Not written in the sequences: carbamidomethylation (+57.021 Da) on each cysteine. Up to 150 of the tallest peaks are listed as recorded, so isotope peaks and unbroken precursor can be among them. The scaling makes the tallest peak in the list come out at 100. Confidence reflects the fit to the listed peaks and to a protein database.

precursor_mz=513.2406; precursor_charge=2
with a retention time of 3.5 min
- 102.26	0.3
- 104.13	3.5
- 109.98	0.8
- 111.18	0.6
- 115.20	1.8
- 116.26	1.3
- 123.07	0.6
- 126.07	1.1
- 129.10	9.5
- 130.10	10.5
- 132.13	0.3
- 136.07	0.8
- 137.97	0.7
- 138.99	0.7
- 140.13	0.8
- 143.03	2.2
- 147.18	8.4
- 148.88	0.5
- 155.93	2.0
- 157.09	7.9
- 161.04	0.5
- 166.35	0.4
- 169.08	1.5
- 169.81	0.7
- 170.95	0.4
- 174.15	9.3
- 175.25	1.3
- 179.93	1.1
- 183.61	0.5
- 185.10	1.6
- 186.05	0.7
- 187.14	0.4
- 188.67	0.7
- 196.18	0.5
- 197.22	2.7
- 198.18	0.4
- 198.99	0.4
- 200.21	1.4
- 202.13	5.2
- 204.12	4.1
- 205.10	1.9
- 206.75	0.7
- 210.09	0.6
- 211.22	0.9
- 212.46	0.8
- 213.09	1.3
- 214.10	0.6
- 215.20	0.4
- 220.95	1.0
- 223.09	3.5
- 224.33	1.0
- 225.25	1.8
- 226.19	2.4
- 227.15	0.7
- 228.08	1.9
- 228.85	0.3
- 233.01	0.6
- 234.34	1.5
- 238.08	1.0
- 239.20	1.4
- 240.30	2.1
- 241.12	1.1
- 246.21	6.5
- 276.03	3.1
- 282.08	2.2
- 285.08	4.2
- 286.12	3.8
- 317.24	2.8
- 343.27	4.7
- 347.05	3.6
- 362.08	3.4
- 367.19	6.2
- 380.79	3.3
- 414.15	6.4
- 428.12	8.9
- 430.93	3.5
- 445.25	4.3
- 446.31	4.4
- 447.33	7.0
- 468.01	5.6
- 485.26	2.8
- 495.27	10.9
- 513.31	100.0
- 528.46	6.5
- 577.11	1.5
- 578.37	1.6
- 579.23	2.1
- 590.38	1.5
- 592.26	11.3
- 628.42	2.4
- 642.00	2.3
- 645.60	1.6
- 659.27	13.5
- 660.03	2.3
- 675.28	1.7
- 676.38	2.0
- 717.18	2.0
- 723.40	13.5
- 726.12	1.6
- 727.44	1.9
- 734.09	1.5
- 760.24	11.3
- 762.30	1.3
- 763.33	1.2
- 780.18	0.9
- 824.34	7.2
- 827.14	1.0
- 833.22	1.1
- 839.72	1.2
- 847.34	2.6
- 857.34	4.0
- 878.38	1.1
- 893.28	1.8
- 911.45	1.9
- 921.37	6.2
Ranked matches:
#1 NSTMM(+15.99)QAVK	0.98
Calculated monoisotopic mass: 1024.4682 Da | Share of listed intensity explained: 21% | Bonds covered: 8 of 8 | Precursor neutral mass: 1024.467 Da
Fragment annotation: 147.18 [y1], 246.21 [y2], 317.24 [y3], 445.25 [y4], 592.26 [y5], 723.40 [y6], 824.34 [y7], 911.45 [y8], 202.13 [b2], 129.10 [y1-H2O], 185.10 [b2-NH3], 285.08 [b3-H2O], 762.30 [b7-H2O], 174.15 [a2], 104.13 [Imm-M]

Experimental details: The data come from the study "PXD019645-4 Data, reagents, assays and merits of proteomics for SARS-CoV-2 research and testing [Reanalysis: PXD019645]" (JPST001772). Cleavage enzyme: trypsin. The experiment used Orbitrap Fusion Lumos as its mass spectrometer. Fragment tolerance: 0.5 m/z.